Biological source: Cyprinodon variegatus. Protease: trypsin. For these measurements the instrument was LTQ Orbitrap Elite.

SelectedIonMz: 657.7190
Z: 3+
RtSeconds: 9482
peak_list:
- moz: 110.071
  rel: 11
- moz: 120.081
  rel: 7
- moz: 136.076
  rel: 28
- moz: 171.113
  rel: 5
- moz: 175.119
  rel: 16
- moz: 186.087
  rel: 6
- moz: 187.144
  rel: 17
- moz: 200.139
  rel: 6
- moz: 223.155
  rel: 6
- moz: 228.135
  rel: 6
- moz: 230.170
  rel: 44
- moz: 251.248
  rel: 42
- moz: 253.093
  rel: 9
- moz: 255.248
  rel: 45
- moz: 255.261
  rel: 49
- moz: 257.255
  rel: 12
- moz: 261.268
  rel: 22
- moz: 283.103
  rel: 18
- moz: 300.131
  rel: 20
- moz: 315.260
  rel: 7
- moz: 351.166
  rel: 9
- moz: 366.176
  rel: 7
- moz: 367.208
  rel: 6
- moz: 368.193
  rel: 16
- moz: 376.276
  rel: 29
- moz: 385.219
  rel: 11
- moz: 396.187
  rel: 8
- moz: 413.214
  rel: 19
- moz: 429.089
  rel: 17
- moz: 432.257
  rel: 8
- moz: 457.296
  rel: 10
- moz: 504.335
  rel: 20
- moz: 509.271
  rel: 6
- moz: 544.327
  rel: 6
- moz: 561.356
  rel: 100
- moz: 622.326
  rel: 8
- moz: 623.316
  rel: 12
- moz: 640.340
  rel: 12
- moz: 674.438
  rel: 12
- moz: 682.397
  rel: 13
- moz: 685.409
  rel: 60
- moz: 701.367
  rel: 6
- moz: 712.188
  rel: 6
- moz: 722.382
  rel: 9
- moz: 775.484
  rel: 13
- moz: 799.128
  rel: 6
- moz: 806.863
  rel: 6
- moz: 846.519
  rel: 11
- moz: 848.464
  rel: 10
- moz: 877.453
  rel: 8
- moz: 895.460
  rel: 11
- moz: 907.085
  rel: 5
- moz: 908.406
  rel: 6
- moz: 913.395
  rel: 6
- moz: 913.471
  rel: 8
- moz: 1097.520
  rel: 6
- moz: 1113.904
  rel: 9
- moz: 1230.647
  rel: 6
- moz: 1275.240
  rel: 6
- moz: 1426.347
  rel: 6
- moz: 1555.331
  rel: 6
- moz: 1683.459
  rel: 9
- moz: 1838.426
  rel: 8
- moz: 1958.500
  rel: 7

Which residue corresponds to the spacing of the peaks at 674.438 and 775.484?
The gap equals 101.046 and corresponds to threonine (T), which has a residue mass of 101.048.

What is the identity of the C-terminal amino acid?
Lysine, K.

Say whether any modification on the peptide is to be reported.
Yes, the peptide carries a TMT 6/10/11-plex tag on K17.

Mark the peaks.
376.276 (y1); 504.335 (y2); 561.356 (y3); 674.438 (y4); 775.484 (y5); 846.519 (y6); 186.087 (b2); 300.131 (b3); 413.214 (b4); 640.340 (b6); 913.471 (b9); 544.327 (y3-NH3); 283.103 (b3-NH3); 396.187 (b4-NH3); 509.271 (b5-NH3); 622.326 (b6-H2O); 623.316 (b6-NH3); 722.382 (b7-NH3); 895.460 (b9-H2O); 385.219 (a4); 230.170 (whole tag)

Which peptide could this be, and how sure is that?
QGNIINVSSLVATIGQK(+229.16) [99%]